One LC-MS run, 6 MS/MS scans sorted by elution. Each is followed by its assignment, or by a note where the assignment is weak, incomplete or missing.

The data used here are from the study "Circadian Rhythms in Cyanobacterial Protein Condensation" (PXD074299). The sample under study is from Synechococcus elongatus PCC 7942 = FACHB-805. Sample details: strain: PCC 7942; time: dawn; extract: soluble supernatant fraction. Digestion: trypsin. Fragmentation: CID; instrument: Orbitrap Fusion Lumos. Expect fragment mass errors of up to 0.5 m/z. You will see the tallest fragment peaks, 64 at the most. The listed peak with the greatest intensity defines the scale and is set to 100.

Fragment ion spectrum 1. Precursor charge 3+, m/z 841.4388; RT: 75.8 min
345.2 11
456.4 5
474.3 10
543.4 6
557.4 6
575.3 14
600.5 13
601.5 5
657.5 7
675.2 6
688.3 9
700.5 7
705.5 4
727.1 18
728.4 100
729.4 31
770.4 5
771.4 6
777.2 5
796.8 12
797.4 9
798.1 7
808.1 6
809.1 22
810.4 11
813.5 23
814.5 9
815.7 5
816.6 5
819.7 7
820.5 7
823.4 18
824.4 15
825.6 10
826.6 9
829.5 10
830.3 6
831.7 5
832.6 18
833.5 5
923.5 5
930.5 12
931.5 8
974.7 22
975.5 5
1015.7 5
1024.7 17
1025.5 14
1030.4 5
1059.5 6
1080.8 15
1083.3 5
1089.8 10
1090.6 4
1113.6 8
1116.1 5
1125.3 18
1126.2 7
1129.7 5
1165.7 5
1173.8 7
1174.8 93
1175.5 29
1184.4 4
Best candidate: (+229.16)-LIGSPP(+15.99)GYVGYNEGGQLTEAVR, 0.70; alternatively something else, 0.30
Observed mass: 2521.295 Da
Fragment ions:
  345.2 y3
  474.3 y4
  575.3 y5
  688.3 y6
  930.5 y9
  1059.5 y10
  456.4 b2
  600.5 b4
  810.4 b6
  1129.7 b9
  796.8 b13^2+
  974.7 b17^2+
  1089.8 b19^2+
  1125.3 b20^2+
  1174.8 b21^2+
  557.4 y5-18
  1116.1 b20-18^2+
  1165.7 b21-18^2+
  601.5 b4 isotope
  931.5 y9 isotope

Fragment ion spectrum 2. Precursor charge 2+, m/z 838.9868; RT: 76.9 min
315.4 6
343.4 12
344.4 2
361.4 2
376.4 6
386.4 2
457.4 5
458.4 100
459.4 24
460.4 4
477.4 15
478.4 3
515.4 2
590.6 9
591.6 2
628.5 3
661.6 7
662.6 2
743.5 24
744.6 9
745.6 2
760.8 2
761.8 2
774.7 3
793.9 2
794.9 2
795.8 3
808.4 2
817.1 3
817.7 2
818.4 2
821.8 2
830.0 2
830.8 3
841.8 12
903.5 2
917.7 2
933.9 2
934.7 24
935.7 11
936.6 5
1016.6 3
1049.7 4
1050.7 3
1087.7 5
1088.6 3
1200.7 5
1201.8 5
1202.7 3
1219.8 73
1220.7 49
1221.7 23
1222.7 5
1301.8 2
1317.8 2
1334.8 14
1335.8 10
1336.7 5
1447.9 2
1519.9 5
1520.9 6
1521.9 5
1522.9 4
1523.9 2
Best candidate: (+229.16)-IN(+0.98)GIDC(+57.02)LAITK(+229.16), 0.98
Cleavages seen: 10 of 10; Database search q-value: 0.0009; Observed mass: 1675.959 Da
Fragment ions:
  376.4 y1
  477.4 y2
  590.6 y3
  661.6 y4
  774.7 y5
  934.7 y6
  1049.7 y7
  1219.8 y9
  1334.8 y10
  343.4 b1
  458.4 b2
  515.4 b3
  628.5 b4
  743.5 b5
  903.5 b6
  1016.6 b7
  1087.7 b8
  1200.7 b9
  1301.8 b10
  917.7 y6-17
  1317.8 y10-17
  315.4 a1
  459.4 b2 isotope
  478.4 y2 isotope
  591.6 y3 isotope
  662.6 y4 isotope
  744.6 b5 isotope
  935.7 y6 isotope
  1050.7 y7 isotope
  1088.6 b8 isotope
  1220.7 y9 isotope
  1335.8 y10 isotope

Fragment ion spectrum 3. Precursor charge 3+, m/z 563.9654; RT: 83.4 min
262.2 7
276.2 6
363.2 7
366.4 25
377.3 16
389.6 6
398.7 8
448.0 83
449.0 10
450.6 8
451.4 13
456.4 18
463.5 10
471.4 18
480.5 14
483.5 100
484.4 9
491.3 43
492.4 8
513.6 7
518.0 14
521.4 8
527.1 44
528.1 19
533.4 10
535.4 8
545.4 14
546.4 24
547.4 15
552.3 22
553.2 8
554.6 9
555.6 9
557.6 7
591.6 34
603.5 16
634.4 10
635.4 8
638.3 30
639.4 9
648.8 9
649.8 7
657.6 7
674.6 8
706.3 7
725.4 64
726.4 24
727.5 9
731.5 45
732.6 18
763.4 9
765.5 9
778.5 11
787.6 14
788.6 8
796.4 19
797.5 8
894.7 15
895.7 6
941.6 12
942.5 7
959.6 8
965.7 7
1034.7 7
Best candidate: (+229.16)-LIFQYASFNN(+0.98)SR, 0.70; alternatively (+229.16)-LIFQYASFN(+0.98)NSR, 0.25
Too few site-determining ions to place the modification firmly.
Observed mass: 1688.874 Da
Fragment ions, assuming the first:
  262.2 y2
  377.3 y3
  491.3 y4
  638.3 y5
  725.4 y6
  363.2 y6^2+
  796.4 y7
  398.7 y7^2+
  959.6 y8
  480.5 y8^2+
  674.6 y11^2+
  456.4 b2
  603.5 b3
  731.5 b4
  894.7 b5
  448.0 b5^2+
  965.7 b6
  483.5 b6^2+
  527.1 b7^2+
  657.6 b9^2+
  535.4 y9-18^2+
  1034.7 b7-18
  518.0 b7-18^2+
  591.6 b8-18^2+
  492.4 y4 isotope
  639.4 y5 isotope
  726.4 y6 isotope
  732.6 b4 isotope
  797.5 y7 isotope
  895.7 b5 isotope

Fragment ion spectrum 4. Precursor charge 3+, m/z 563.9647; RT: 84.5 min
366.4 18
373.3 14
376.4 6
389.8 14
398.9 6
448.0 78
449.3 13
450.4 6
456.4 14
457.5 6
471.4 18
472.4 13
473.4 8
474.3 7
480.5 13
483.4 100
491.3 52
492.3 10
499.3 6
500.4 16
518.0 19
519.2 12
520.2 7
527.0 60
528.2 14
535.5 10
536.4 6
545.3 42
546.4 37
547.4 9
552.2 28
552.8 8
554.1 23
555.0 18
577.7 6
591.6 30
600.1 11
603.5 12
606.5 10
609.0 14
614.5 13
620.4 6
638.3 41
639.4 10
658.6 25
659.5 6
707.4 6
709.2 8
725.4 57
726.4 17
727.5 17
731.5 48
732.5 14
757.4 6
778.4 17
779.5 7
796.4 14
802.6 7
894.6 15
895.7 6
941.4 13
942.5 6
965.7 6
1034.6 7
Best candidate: (+229.16)-LIFQYASFN(+0.98)NSR, 0.85; alternatively (+229.16)-LIFQYASFNN(+0.98)SR, 0.10
Too few site-determining ions to place the modification firmly.
Cleavages seen: 8 of 11; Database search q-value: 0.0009; Observed mass: 1688.872 Da
Fragment ions, assuming the first:
  376.4 y3
  491.3 y4
  638.3 y5
  725.4 y6
  796.4 y7
  398.9 y7^2+
  480.5 y8^2+
  456.4 b2
  603.5 b3
  731.5 b4
  894.6 b5
  448.0 b5^2+
  965.7 b6
  483.4 b6^2+
  527.0 b7^2+
  620.4 y5-18
  707.4 y6-18
  778.4 y7-18
  941.4 y8-18
  535.5 y9-18^2+
  609.0 y10-18^2+
  1034.6 b7-18
  518.0 b7-18^2+
  591.6 b8-18^2+
  492.3 y4 isotope
  639.4 y5 isotope
  726.4 y6 isotope
  732.5 b4 isotope
  779.5 y7-18 isotope
  895.7 b5 isotope
  942.5 y8-18 isotope

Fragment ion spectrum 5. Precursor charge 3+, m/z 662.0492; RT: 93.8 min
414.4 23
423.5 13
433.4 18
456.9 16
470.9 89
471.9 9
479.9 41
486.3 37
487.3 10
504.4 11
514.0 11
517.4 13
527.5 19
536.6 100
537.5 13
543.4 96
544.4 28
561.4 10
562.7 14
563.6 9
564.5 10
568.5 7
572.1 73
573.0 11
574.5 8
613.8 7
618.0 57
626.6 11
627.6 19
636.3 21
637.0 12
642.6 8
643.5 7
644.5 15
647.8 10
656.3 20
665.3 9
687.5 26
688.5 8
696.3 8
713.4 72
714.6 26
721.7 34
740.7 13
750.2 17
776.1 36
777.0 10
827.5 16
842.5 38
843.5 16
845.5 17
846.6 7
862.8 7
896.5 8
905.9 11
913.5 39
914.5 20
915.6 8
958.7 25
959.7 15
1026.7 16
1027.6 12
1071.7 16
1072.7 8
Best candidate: (+229.16)-STVGIGTLLAEGIGD(-18.01)TIR, 0.45; alternatively (+229.16)-STVGIGTLLAEGIGDT(-18.01)IR, 0.40; alternatively something else, 0.15
Too few site-determining ions to place the modification firmly.
Observed mass: 1983.126 Da
Fragment ions, assuming the first:
  486.3 y4
  543.4 y5
  713.4 y7
  842.5 y8
  913.5 y9
  1026.7 y10
  514.0 y10^2+
  517.4 b3
  574.5 b4
  687.5 b5
  845.5 b7
  1071.7 b9
  536.6 b9^2+
  572.1 b10^2+
  721.7 b13^2+
  750.2 b14^2+
  827.5 b7-18
  527.5 b9-18^2+
  896.5 y9-17 or b17-18^2+
  487.3 y4 isotope
  544.4 y5 isotope
  688.5 b5 isotope
  714.6 y7 isotope
  843.5 y8 isotope
  846.6 b7 isotope
  914.5 y9 isotope
  1027.6 y10 isotope
  1072.7 b9 isotope

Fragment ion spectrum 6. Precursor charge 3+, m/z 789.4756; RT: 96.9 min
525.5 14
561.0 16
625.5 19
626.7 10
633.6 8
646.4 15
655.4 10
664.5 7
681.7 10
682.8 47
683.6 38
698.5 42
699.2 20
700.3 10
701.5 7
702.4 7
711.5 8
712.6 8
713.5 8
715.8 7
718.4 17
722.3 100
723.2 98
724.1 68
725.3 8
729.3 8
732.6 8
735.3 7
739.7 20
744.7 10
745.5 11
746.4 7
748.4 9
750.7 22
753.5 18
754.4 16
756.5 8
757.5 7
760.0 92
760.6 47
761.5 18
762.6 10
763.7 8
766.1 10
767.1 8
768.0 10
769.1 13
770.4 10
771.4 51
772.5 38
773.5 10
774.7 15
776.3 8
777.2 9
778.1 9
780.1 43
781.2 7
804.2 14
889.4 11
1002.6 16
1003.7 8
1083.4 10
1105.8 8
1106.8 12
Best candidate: (+229.16)-AGRPLVIIAEDIEK(+229.16)EALA, 0.98
Cleavages seen: 8 of 17; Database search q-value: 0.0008; Observed mass: 2365.405 Da
Fragment ions:
  760.6 y5
  889.4 y6
  1002.6 y7
  715.8 y11^2+
  561.0 b9^2+
  625.5 b10^2+
  682.8 b11^2+
  804.2 b13^2+
  698.5 b15^3+
  722.3 b16^3+
  761.5 y5 isotope
  1003.7 y7 isotope